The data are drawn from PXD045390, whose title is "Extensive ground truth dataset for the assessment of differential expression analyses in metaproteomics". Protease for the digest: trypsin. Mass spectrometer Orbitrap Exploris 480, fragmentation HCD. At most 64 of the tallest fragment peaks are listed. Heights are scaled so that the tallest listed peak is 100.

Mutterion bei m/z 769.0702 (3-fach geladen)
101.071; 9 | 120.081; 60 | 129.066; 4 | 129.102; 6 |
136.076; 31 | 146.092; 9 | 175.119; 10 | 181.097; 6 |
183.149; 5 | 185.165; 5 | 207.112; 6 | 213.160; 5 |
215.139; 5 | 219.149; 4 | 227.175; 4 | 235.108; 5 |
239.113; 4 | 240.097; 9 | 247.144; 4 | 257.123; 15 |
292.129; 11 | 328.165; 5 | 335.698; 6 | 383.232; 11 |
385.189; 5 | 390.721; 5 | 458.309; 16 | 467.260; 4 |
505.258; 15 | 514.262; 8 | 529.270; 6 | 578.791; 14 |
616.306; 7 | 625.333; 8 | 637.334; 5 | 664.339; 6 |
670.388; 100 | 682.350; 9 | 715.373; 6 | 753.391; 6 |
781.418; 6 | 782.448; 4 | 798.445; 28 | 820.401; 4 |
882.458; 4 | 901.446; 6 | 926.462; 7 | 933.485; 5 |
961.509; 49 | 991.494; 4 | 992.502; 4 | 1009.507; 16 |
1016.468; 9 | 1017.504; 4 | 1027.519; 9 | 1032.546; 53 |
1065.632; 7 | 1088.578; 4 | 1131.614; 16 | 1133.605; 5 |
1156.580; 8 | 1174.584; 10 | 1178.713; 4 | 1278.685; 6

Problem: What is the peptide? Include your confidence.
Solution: QQPLGTGPFTFVAYQPDAVIR
P(correct): 99%

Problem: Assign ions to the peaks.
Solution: 175.12 y1 +R, 458.31 y4 +AVI, 670.39 y6 +PD, 335.70 y6^2, 798.45 y7 +Q, 961.51 y8 +Y, 1032.55 y9 +A, 1131.61 y10 +V, 1278.69 y11 +F, 257.12 b2 +QQ, 467.26 b4 +PL, 625.33 b6 +GT, 682.35 b7 +G, 1027.52 b10 +PFT, 1174.58 b11 +F, 781.42 y7-NH3, 390.72 y7-H2O^2, 882.46 y16-H2O^2, 239.11 b2-H2O, 240.10 b2-NH3, 664.34 b7-H2O, 1009.51 b10-H2O, 1156.58 b11-H2O, 101.07 a1, 185.17 internal-VI-CO, 207.11 internal-AY-CO, 213.16 internal-VI, 219.15 internal-FV-CO, 235.11 internal-AY, 247.14 internal-FV, 292.13 internal-YQ, 120.08 imm F, 136.08 imm Y

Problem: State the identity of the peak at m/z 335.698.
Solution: Assignment for m/z 335.698: y6^2, i.e. the last 6 residues (PDAVIR), charge 2+.

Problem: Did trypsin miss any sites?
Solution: Missed cleavages: none.

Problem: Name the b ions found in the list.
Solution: b2, b4, b6, b7, b10 and b11.